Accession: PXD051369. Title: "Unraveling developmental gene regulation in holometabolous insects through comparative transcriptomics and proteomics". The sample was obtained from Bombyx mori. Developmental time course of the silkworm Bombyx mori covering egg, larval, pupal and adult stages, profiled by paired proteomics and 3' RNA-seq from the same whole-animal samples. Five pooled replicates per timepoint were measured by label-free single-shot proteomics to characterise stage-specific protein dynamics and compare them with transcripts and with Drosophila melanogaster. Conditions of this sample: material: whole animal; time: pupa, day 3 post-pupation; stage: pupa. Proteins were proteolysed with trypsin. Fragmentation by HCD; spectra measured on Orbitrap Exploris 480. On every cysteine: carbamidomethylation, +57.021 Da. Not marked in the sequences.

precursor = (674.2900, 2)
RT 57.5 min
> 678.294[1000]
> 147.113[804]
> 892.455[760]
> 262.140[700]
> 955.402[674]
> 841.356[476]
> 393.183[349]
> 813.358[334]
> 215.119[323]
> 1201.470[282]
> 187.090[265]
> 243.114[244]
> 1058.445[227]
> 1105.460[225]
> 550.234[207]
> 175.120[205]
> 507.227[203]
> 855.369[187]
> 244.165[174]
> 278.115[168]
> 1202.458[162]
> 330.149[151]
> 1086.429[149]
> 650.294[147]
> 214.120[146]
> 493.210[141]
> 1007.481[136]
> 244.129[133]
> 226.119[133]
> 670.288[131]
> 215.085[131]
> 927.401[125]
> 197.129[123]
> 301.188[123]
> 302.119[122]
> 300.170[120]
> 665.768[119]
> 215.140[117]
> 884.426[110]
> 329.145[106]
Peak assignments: no assignments
Sequences that fit: none found